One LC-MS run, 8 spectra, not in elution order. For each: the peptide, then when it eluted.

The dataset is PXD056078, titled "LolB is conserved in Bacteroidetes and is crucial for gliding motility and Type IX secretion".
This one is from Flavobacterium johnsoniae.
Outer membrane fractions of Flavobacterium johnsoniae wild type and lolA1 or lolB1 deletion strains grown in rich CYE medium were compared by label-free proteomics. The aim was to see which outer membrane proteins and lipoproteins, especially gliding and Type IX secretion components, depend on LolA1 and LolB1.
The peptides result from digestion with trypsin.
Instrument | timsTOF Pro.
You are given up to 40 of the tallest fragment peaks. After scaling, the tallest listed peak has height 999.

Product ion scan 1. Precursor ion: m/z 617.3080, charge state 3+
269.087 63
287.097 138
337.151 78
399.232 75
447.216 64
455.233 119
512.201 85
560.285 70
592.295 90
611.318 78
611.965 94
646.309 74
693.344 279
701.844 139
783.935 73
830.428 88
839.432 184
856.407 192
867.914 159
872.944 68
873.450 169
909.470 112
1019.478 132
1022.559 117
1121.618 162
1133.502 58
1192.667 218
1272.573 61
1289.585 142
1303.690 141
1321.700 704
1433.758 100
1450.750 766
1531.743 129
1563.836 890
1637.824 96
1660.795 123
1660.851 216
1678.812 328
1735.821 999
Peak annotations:
909.470: y(7)
455.233: y(7) 2+
1022.559: y(8) +L
1121.618: y(9) +V
1192.667: y(10) +A
1321.700: y(11) +E
1450.750: y(12) +E
1563.836: y(13) +L
839.432: y(14) 2+ +N
287.097: b(3) +DGN
592.295: b(11) 2+
1303.690: y(11)-H2O
1660.851: y(14)-NH3
830.428: y(14)-H2O 2+
269.087: b(3)-H2O
512.201: b(5)-NH3
611.318: p-H2O 3+
Top candidate: DGNLEEAVLKNEDYIK
Posterior probability: 99%
RT: 38.4 min

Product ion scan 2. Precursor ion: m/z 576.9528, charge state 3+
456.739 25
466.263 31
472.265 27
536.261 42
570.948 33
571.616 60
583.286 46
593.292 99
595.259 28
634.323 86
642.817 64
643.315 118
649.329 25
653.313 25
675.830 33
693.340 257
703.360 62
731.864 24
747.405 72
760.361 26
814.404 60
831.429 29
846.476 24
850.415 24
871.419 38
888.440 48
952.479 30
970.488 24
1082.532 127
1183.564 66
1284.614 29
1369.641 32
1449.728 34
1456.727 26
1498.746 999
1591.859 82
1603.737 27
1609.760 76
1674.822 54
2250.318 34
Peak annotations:
593.292: y(5)
1082.532: y(9)
1183.564: y(10) +T
1284.614: y(11) +T
642.817: y(11) 2+
693.340: y(12) 2+ +T
1498.746: y(13) +L
814.404: y(14) 2+ +E
583.286: y(10)-H2O 2+
1609.760: y(14)-H2O
760.361: b(7)-H2O
570.948: p-H2O 3+
Top candidate: TELTTTMTEKESVMK
Posterior probability: 99%
RT: 25.4 min

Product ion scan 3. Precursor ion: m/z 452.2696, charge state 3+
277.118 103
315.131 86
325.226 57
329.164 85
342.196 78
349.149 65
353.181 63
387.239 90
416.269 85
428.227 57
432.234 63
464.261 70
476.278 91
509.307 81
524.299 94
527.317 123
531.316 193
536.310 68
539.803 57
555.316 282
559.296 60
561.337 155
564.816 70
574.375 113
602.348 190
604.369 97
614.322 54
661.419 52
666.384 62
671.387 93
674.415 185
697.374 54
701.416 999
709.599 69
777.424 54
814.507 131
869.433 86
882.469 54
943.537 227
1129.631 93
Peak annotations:
476.278: y(4)
604.369: y(5) +K
701.416: y(6) +P
814.507: y(7) +I
943.537: y(8) +E
536.310: y(9) 2+ +Q
564.816: y(10) 2+ +G
539.803: b(10)-NH3 2+
315.131: int. GQE
555.316: int. PKDTI
Top candidate: IIGQEIPKDTIK
Posterior probability: 99%
RT: 25.5 min

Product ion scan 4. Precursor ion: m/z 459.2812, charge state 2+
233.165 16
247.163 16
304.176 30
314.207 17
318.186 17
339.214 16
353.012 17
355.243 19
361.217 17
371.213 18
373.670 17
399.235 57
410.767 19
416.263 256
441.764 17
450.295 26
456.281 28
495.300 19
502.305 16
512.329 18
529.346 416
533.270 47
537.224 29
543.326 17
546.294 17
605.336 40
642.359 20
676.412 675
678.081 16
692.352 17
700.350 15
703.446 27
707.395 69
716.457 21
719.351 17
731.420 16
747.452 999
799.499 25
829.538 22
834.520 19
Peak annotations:
416.263: y(3) +LQR
529.346: y(4) +L
676.412: y(5) +F
747.452: y(6) +A
502.305: b(5)
399.235: y(3)-NH3
371.213: b(4)-H2O
Top candidate: GIAFLLQR
Posterior probability: 99%
RT: 41.7 min

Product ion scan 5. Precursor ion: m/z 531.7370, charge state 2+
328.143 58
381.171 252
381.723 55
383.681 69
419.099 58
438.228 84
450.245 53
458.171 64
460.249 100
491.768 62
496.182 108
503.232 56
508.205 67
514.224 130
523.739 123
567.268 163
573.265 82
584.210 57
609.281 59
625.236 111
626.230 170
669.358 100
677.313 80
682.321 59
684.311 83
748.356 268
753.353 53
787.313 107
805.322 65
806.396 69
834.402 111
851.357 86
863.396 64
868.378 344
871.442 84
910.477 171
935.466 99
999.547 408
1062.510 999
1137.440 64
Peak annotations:
438.228: y(3) +YQK
567.268: y(4) +E
868.378: y(6) +WD
503.232: y(7) 2+ +H
381.171: b(3) +GHW
625.236: b(5) +DE
851.357: y(6)-NH3
Top candidate: GHWDEYQK
Posterior probability: 99%
RT: 13.0 min

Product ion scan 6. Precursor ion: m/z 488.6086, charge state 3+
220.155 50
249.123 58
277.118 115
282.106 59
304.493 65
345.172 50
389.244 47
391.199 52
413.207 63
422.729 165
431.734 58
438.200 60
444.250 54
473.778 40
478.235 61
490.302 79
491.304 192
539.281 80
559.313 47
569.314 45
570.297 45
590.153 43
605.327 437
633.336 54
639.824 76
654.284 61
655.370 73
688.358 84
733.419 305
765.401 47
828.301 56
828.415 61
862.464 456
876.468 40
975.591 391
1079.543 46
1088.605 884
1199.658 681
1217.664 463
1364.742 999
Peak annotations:
389.244: y(3) +TLR
490.302: y(4) +T
605.327: y(5) +D
733.419: y(6) +K
862.464: y(7) +E
431.734: y(7) 2+
1217.664: y(10) +ELL
1364.742: y(11) +F
422.729: y(7)-H2O 2+
1199.658: y(10)-H2O
249.123: int. FE-CO
277.118: int. FE
Top candidate: VFELLEKDTTLR
Posterior probability: 99%
RT: 37.7 min

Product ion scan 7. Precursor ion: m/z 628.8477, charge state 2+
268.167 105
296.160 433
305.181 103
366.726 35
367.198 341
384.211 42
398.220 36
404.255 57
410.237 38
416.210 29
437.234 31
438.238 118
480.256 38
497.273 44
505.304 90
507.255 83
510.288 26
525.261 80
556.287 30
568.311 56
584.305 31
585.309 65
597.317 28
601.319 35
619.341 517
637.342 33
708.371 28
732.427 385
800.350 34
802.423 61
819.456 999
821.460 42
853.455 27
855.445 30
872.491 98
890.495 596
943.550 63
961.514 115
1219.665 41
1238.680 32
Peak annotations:
305.181: y(3) +SAK
404.255: y(4) +V
505.304: y(5) +T
619.341: y(6) +N
732.427: y(7) +I
819.456: y(8) +S
410.237: y(8) 2+
890.495: y(9) +A
961.514: y(10) +A
296.160: b(3) +[Gln->pyro-Glu]-QAL
367.198: b(4) +A
438.238: b(5) +A
525.261: b(6) +S
853.455: b(9) +INT
601.319: y(6)-H2O
802.423: y(8)-NH3
872.491: y(9)-H2O
437.234: y(9)-NH3 2+
507.255: b(6)-H2O
268.167: a(3)
497.273: a(6)
Top candidate: [Gln->pyro-Glu]-QALAASINTVSAK
Posterior probability: 99%
RT: 36.1 min

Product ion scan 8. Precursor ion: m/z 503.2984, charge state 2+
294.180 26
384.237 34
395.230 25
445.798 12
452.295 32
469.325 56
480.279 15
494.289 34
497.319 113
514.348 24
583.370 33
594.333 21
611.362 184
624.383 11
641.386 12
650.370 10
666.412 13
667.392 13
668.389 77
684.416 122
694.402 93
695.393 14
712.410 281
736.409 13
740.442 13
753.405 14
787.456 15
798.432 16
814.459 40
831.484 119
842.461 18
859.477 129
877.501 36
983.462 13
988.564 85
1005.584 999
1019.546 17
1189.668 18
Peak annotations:
294.180: y(2) +FK
395.230: y(3) +T
736.409: y(6) +NLN
384.237: b(3) +RLN
497.319: b(4) +L
611.362: b(5) +N
712.410: b(6) +T
859.477: b(7) +F
831.484: y(7)-H2O
594.333: b(5)-NH3
694.402: b(6)-H2O
695.393: b(6)-NH3
842.461: b(7)-NH3
469.325: a(4)
583.370: a(5)
684.416: a(6)
494.289: p-H2O 2+
1005.584: p
Top candidate: RLNLNTFK
Posterior probability: 99%
RT: 24.2 min